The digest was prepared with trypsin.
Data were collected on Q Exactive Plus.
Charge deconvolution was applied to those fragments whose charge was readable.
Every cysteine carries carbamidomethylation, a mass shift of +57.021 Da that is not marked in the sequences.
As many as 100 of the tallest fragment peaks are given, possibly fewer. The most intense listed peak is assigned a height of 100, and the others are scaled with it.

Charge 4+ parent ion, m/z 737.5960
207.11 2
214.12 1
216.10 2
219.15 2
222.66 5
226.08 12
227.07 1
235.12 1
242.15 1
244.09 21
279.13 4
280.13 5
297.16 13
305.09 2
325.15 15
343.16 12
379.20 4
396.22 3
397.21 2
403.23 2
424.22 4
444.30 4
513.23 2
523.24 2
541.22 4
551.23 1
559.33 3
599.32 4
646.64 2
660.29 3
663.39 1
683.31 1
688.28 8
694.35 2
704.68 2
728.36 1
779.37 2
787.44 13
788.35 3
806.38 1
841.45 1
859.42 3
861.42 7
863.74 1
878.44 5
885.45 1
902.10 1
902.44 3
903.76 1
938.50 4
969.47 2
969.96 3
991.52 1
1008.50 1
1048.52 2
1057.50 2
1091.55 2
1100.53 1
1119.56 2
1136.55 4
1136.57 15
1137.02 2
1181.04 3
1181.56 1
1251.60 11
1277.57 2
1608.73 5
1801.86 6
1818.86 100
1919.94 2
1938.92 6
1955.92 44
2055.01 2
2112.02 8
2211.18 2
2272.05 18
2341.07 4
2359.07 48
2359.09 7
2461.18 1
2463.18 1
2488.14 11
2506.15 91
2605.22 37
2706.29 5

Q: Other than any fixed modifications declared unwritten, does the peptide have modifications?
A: No, none to report.

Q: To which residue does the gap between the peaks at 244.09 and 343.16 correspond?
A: Observed 99.07, residue mass 99.07, matched to valine (V).

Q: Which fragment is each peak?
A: y3 = 444.30; y3^2 = 222.66; y4 = 559.33; y6 = 787.44; y9 = 1136.57; y10 = 1251.60; y13 = 1608.73; y14^2 = 861.42; y15 = 1818.86; y16 = 1955.92; y17 = 2055.01; y18 = 2112.02; y18^3 = 704.68; y19 = 2272.05; y20 = 2359.07; y21 = 2506.15; y22 = 2605.22; y23^3 = 902.10; b2 = 244.09; b3 = 343.16; y7-17 = 885.45; y8-17 = 1048.52; y16-17^2 = 969.96; y20-18 = 2341.07; y21-18 = 2488.14; b2-18 = 226.08; b2-17 = 227.07; b3-18 = 325.15; b4-18 = 424.22; a2 = 216.10; int NV = 214.12; int HP = 235.12; int SCG = 305.09; y23^3 13C = 902.44

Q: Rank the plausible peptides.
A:
#1 ENVVFSCGVHPLNQDDAYDVEDLRR - 99%

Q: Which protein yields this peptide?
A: Metal-dependent hydrolase (HWQ14_18795, A0A7H8UJ68), residues 58 to 82.

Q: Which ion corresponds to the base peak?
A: Ion: y15. m/z: 1818.86. Corresponds to the last 15 residues (PLNQDDAYDVEDLRR), charge 1+.

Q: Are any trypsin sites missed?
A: Count: 1. Location: after R24.